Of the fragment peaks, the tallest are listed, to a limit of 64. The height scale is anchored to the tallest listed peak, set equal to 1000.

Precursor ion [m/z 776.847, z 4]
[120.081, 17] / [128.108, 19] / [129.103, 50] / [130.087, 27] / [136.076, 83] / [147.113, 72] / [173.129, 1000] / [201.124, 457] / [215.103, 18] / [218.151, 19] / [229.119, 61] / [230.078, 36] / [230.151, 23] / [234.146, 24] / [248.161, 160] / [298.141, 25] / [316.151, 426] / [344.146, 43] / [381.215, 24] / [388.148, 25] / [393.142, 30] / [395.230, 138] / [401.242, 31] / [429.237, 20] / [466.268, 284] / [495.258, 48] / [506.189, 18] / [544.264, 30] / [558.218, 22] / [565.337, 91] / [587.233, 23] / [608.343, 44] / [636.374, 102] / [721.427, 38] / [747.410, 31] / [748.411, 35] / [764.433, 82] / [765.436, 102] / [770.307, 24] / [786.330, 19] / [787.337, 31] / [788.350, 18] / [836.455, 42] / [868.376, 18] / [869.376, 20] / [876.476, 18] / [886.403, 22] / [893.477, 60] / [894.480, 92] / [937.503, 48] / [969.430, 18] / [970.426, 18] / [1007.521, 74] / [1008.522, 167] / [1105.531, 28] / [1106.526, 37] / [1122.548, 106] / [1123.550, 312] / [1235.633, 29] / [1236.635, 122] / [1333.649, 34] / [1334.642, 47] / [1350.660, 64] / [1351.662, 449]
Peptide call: GTNDYYNDPNGNHLTESQM[+15.9949]TDLINYAK
Confidence in the match: 0.90
Next best: none
PTMs: oxidation on M19 | Explained intensity: 17% | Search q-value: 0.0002 | Stretches of unproven order: G1-D4, Y5-M19
Fragment assignments: 147.113 y(1) | 218.151 y(2) | 381.215 y(3) | 495.258 y(4) | 608.343 y(5) | 721.427 y(6) | 836.455 y(7) | 937.503 y(8) | 388.148 b(4) | 129.103 y(1)-18 | 130.087 y(1)-17 | 201.124 y(2)-17 | 136.076 Imm-Y
Apparently also in the isolation window: TVDLDNEQAVAFTK (2+, m/z 775.89): 248.161 y(2) | 316.151 b(3) | 395.230 y(3) | 429.237 b(4) | 466.268 y(4) | 544.264 b(5) | 565.337 y(5) | 636.374 y(6) | 764.433 y(7) | 893.477 y(8) | 1007.521 y(9) | 1122.548 y(10) | 1235.633 y(11) | 1350.660 y(12)

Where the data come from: Digestion: trypsin. Fragmentation was carried out by HCD, with Orbitrap Fusion Lumos as the instrument.